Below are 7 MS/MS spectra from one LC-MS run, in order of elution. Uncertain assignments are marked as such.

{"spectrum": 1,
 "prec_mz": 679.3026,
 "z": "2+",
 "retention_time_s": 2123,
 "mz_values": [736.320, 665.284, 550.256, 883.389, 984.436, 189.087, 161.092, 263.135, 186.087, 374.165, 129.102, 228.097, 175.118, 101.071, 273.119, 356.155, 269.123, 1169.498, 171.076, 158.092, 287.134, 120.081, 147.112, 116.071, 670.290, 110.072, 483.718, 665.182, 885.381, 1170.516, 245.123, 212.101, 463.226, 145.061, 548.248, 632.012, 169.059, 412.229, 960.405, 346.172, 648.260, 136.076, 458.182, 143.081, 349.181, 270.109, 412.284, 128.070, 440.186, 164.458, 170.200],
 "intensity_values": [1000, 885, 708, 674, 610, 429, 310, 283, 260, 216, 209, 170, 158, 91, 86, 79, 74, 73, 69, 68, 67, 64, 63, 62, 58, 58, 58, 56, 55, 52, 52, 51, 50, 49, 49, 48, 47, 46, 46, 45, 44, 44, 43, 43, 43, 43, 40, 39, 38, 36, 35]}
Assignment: TSGQTFAN(deam)SNSSR [confident, 99%]
Calculated monoisotopic mass: 1356.5906 Da | Protein's organism: Homo sapiens
Fragment assignments: y(1) (175.12), y(3) (349.18), y(4) (463.23), y(5) (550.26), y(6) (665.28), y(7) (736.32), y(8) (883.39), y(9) (984.44), b(2) (189.09), b(4) (374.17), y(1)-NH3 (158.09), y(2)-NH3 (245.12), y(6)-NH3 (648.26), y(9)-H2O^2 (483.72), b(2)-H2O (171.08), b(3)-H2O (228.10), b(4)-H2O (356.16), b(5)-NH3 (458.18), a(2) (161.09), a(4) (346.17), prec-H2O^2 (670.29), SG internal (145.06), GQ internal (186.09), GQT-H2O internal (269.12), SGQ internal (273.12), GQT internal (287.13), imm Q (101.07), imm F (120.08)

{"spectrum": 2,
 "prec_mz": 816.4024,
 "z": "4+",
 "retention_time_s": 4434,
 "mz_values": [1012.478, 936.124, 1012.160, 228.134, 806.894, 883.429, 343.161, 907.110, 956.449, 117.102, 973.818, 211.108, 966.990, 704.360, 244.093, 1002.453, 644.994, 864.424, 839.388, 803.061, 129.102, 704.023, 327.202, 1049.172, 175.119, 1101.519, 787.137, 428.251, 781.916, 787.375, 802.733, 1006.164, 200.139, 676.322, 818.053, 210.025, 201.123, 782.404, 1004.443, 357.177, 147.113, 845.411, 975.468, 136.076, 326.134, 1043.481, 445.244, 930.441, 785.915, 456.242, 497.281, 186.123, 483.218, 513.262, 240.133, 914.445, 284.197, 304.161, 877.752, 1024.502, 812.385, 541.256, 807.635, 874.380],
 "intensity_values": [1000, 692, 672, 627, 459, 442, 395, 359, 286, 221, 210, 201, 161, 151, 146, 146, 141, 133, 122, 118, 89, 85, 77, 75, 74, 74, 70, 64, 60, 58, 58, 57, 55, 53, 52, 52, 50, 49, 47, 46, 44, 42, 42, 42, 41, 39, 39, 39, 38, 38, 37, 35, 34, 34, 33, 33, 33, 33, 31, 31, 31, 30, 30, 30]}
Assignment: VQDLSAGGQGSLTDSGPERRPEGPGAQAPSSPR at M+1 [fairly confident, 90%]
Calculated monoisotopic mass: 3260.5770 Da | Protein's organism: Homo sapiens
Fragment assignments: y(1) (175.12), y(15)^2 (781.92), y(19)^2 (966.99), y(19)^3 (644.99), y(24)^3 (802.73), y(25)^3 (845.41), y(26)^3 (864.42), y(29)^3 (936.12), y(30)^3 (973.82), y(31)^3 (1012.16), b(2) (228.13), b(3) (343.16), b(4) (456.24), b(27)^3 (883.43), b(28)^3 (907.11), b(2)-NH3 (211.11), b(3)-NH3 (326.13), b(9)-NH3 (839.39), a(2) (200.14), a(4) (428.25), LS internal (201.12), QD internal (244.09), QDL internal (357.18), y(24)^3 M+1 (803.06)

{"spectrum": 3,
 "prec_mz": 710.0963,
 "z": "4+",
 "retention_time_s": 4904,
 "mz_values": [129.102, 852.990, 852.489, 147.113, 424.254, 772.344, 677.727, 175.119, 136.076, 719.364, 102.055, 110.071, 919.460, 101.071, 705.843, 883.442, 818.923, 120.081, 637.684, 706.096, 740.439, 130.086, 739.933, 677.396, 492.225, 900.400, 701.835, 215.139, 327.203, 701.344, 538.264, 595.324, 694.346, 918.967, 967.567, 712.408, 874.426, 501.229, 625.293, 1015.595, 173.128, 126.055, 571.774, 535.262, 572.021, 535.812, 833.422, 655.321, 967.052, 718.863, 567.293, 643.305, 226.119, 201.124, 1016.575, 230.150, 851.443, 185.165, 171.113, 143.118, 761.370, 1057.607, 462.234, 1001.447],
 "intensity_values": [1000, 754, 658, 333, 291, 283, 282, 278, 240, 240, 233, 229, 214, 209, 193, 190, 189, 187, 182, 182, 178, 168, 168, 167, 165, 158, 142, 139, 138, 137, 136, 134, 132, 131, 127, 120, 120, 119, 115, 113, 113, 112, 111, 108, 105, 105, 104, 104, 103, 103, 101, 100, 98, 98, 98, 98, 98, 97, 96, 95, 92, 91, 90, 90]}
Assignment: ELRDEEQTAESIKNQM(ox)TVKEWEK [fairly confident, 90%]
Calculated monoisotopic mass: 2836.3549 Da | Protein's organism: Homo sapiens
Fragment assignments: y(1) (147.11), y(3) (462.23), y(5) (719.36), y(11)^2 (718.86), y(13)^2 (818.92), y(14)^2 (883.44), y(15)^2 (918.97), b(5) (643.31), b(6) (772.34), b(7) (900.40), b(8) (1001.45), b(8)^2 (501.23), y(1)-H2O (129.10), y(1)-NH3 (130.09), y(14)-CH4SO^2 (851.44), y(14)-H2O^2 (874.43), b(5)-H2O (625.29), b(8)-H2O^2 (492.23), a(1) (102.06), a(2) (215.14), prec-NH3^4 (705.84), imm Q (101.07), prec-NH3^4 M+1 (706.10), y(15)^2 M+1 (919.46)

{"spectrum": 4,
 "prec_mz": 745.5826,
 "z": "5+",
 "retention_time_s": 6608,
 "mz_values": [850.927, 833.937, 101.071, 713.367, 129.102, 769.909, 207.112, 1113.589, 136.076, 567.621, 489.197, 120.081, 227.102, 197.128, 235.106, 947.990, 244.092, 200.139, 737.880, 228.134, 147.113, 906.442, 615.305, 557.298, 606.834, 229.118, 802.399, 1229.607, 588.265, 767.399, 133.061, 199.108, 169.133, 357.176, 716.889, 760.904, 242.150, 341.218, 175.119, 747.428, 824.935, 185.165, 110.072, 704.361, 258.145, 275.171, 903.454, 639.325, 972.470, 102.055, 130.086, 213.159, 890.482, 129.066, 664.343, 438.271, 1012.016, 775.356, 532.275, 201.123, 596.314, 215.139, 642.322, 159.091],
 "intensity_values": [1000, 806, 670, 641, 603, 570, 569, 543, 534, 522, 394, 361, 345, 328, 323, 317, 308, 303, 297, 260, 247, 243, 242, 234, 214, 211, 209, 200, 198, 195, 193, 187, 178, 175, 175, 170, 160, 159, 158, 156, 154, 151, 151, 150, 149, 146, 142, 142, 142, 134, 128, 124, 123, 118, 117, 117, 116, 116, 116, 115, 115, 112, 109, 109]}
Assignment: AYLGPHPASPHTPVIQIDQPEFDVPLKQDQEQK at M+1 [fairly confident, 90%]
Calculated monoisotopic mass: 3721.8740 Da | Protein's organism: Homo sapiens
Fragment assignments: y(1) (147.11), y(2) (275.17), y(4) (532.28), y(6) (775.36), y(7) (903.45), y(9) (1113.59), y(9)^2 (557.30), y(10)^2 (606.83), y(11)^2 (664.34), y(12)^2 (737.88), y(13)^2 (802.40), y(14)^2 (850.93), y(14)^3 (567.62), y(16)^2 (972.47), b(2) (235.11), b(6) (639.33), b(12) (1229.61), b(12)^2 (615.31), b(14)^2 (713.37), b(15)^2 (769.91), b(16)^2 (833.94), b(17)^2 (890.48), b(18)^2 (947.99), b(19)^2 (1012.02), y(1)-H2O (129.10), y(1)-NH3 (130.09), y(2)-NH3 (258.15), y(15)-NH3^2 (906.44), b(14)-H2O^2 (704.36), b(15)-H2O^2 (760.90), b(16)-H2O^2 (824.94), a(2) (207.11), PV-CO internal (169.13), VI-CO internal (185.17), PV internal (197.13), TP internal (199.11), ID-CO internal (201.12), VI internal (213.16), PE internal (227.10), ID internal (229.12), IQ internal (242.15), DQ internal (244.09), VIQ internal (341.22), QID internal (357.18), PVIQ internal (438.27), PEFD internal (489.20), PEFDV internal (588.27), imm Q (101.07), imm E (102.06), imm H (110.07), imm F (120.08), imm Y (136.08)

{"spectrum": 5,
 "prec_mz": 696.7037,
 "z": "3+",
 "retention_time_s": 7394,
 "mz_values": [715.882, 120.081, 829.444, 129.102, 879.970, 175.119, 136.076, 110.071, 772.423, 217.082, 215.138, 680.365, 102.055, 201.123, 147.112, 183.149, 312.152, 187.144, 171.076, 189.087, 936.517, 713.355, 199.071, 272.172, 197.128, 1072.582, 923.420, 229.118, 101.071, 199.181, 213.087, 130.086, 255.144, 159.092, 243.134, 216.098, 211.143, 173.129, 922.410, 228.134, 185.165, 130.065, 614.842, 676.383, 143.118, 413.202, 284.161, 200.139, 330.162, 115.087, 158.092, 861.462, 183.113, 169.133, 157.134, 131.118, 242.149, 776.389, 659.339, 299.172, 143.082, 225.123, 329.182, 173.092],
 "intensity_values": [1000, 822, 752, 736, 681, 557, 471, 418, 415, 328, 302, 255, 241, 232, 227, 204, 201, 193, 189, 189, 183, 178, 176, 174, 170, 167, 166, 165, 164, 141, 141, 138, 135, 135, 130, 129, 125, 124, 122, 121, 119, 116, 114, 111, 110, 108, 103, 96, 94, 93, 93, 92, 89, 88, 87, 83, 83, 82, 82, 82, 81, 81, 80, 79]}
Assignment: N(deam)TLTNIAMRPGLEGYALPR [confident, 99%]
Calculated monoisotopic mass: 2087.0834 Da | Protein's organism: Homo sapiens
Fragment assignments: y(1) (175.12), y(2) (272.17), y(6) (676.38), y(10) (1072.58), y(11)^2 (614.84), y(12)^2 (680.37), y(13)^2 (715.88), y(14)^2 (772.42), y(15)^2 (829.44), y(16)^2 (879.97), y(17)^2 (936.52), b(2) (217.08), b(3) (330.16), y(1)-NH3 (158.09), y(2)-NH3 (255.14), b(2)-H2O (199.07), b(3)-H2O (312.15), b(4)-H2O (413.20), a(2) (189.09), LP-CO internal (183.15), TL-CO internal (187.14), TL-H2O internal (197.13), NI-CO internal (200.14), LP internal (211.14), TL internal (215.14), TN internal (216.10), LE-H2O internal (225.12), NI internal (228.13), LE internal (243.13), NIA internal (299.17), LTN internal (329.18), imm E (102.06), imm Y (136.08)

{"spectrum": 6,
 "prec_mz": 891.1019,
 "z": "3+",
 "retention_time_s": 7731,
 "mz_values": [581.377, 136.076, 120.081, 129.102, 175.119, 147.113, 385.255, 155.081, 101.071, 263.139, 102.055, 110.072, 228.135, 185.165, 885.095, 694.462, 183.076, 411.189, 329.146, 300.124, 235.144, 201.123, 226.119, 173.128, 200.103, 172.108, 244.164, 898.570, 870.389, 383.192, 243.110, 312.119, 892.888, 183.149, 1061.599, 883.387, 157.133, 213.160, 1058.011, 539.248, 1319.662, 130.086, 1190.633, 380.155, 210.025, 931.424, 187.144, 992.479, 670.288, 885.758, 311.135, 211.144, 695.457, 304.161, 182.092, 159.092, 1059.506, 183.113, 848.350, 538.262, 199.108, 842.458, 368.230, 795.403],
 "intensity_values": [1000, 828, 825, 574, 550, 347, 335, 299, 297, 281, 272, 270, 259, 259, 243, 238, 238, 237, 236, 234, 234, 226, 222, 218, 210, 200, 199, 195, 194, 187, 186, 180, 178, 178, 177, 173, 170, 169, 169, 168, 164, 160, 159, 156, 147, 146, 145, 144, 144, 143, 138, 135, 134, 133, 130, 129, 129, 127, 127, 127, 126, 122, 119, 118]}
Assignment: QAEVQMYVC(cam)N(deam)KEEYGFLPVPLR [leaning, 70%]; or QAEVQMYVC(cam)NKEEYGFLPVPLR at M+1 [doubtful, 10%]; or QAEVQ(deam)MYVC(cam)NKEEYGFLPVPLR [doubtful, 10%]
Protein's organism: Homo sapiens
Fragment assignments for the first candidate: y(1) (175.12), y(3) (385.26), y(5) (581.38), y(6) (694.46), b(2) (200.10), b(3) (329.15), y(3)-NH3 (368.23), b(2)-H2O (182.09), b(2)-NH3 (183.08), b(3)-H2O (311.14), b(3)-NH3 (312.12), b(4)-NH3 (411.19), b(5)-H2O (538.26), b(5)-NH3 (539.25), b(6)-NH3 (670.29), b(8)-H2O (931.42), a(1) (101.07), a(2) (172.11), prec-H2O^3 (885.10), LP-CO internal (183.15), LP internal (211.14), VQ internal (228.14), YV-CO internal (235.14), YV internal (263.14), imm E (102.06), imm F (120.08), imm Y (136.08)

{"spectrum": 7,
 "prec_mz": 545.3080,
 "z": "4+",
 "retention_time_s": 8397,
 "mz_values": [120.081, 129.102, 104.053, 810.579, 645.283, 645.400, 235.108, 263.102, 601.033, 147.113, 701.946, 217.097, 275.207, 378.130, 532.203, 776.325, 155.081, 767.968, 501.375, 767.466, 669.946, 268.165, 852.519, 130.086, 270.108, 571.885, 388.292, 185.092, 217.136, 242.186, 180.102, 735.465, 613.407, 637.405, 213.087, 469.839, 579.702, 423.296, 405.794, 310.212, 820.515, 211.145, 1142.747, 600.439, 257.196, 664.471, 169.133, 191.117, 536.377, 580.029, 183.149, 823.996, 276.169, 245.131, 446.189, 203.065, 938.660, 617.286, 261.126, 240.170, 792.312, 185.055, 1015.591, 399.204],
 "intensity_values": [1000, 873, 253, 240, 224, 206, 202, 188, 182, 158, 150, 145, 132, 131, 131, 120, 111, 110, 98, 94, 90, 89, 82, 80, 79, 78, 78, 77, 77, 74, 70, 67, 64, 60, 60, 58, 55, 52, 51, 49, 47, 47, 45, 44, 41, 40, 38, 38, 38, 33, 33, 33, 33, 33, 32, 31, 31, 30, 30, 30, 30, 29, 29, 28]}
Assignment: FDDPGLMLM(ox)GFKPLVLLKK [confident, 98%]
Calculated monoisotopic mass: 2177.1992 Da | Protein's organism: Homo sapiens
Fragment assignments: y(1) (147.11), y(2) (275.21), y(3) (388.29), y(4) (501.38), y(5) (600.44), y(7) (810.58), y(7)^2 (405.79), y(8)^2 (469.84), y(10)^2 (571.89), y(11)^2 (645.40), y(12)^2 (701.95), y(13)^2 (767.47), y(14)^2 (824.00), y(15)^2 (852.52), y(16)^3 (601.03), b(2) (263.10), b(3) (378.13), b(5) (532.20), b(6) (645.28), b(7) (776.33), y(1)-H2O (129.10), y(1)-NH3 (130.09), y(2)-H2O (257.20), y(11)-CH4SO^2 (613.41), y(12)-CH4SO^2 (669.95), y(13)-CH4SO^2 (735.47), y(15)-CH4SO^2 (820.52), a(2) (235.11), PG internal (155.08), PL-CO internal (183.15), DP-CO internal (185.09), PL internal (211.15), DP internal (213.09), LM-CO internal (217.14), LK internal (242.19), LM internal (245.13), LM(ox) internal (261.13), PGL internal (268.17), DPG internal (270.11), FK internal (276.17), PLV internal (310.21), PGLM internal (399.20), PLVL internal (423.30), PLVLL internal (536.38), PLVLLK internal (664.47), imm M (104.05), imm F (120.08), y(13)^2 M+1 (767.97)

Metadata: The sample is from Homo sapiens. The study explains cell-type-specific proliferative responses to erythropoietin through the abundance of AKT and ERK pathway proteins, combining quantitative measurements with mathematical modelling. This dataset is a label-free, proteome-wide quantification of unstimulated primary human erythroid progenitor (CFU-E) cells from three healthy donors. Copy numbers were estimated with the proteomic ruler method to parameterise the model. The sample: strain: primary erythroid progenitor (CFU-E) cells; material: whole cell lysate; clinical group: healthy donor; treatment: unstimulated, growth factor deprived; method: label-free LC-MS/MS, Q Exactive. enzyme=trypsin. Peptides were fragmented with HCD.